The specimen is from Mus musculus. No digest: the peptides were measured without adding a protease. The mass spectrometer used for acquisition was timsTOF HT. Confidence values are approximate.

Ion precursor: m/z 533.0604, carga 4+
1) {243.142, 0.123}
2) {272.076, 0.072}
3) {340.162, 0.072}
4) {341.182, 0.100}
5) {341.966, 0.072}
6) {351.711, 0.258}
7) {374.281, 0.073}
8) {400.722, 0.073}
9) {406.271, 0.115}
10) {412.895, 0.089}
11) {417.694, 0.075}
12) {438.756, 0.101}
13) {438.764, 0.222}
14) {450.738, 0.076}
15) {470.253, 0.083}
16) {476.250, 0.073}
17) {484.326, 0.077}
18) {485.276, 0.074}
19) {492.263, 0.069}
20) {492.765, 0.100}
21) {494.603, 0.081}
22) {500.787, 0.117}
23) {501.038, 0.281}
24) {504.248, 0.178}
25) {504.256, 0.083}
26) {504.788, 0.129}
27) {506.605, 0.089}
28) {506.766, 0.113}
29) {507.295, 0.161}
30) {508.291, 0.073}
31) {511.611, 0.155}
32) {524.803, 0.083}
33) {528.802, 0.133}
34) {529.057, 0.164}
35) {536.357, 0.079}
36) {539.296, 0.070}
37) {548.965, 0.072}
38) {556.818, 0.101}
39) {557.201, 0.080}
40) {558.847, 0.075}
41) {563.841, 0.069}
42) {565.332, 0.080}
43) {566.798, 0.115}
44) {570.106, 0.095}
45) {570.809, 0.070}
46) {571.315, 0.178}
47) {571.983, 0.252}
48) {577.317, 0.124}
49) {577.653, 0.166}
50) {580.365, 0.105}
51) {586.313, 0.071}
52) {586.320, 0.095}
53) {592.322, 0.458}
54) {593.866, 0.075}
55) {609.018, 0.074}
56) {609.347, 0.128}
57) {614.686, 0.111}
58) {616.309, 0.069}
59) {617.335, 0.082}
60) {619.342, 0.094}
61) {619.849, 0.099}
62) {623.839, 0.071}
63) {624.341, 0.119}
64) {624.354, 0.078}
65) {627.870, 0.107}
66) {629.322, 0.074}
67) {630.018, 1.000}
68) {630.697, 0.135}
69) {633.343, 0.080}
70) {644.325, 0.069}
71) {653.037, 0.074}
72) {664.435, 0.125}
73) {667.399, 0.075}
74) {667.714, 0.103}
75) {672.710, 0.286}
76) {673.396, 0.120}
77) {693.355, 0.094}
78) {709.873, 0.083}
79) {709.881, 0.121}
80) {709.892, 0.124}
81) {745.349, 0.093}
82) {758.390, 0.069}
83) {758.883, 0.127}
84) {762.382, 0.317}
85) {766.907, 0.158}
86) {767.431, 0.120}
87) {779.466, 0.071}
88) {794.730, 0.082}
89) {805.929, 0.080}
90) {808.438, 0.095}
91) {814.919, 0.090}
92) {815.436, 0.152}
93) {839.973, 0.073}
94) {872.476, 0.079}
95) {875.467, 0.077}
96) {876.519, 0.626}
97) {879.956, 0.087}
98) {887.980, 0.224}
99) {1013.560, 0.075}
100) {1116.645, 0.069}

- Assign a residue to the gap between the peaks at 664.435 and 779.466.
  The gap amounts to 115.031; the matching residue is aspartate (D) at residue mass 115.027.

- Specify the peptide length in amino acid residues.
  Length: 18 residues.

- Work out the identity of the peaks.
  664.44 -> y5 | 779.47 -> y6 | 876.52 -> y7 | 438.76 -> y7++ | 507.30 -> y8++ | 563.84 -> y9++ | 709.89 -> y11++ | 766.91 -> y12++ | 511.61 -> y12+++ | 887.98 -> y15++ | 592.32 -> y15+++ | 630.02 -> y16+++ | 672.71 -> y17+++ | 504.79 -> y17++++ | 1116.65 -> b10 | 586.32 -> b15+++ | 619.34 -> y10-H2O++ | 619.85 -> y10-NH3++ | 758.39 -> y12-NH3++ | 528.80 -> prec-NH3++++ | 341.18 -> internal PDK | 504.25 -> internal PDKY | 617.34 -> internal PDKYI | 529.06 -> prec-NH3++++ M+1

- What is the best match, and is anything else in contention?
  LKLGGKNYELHPDKYILK (0.99)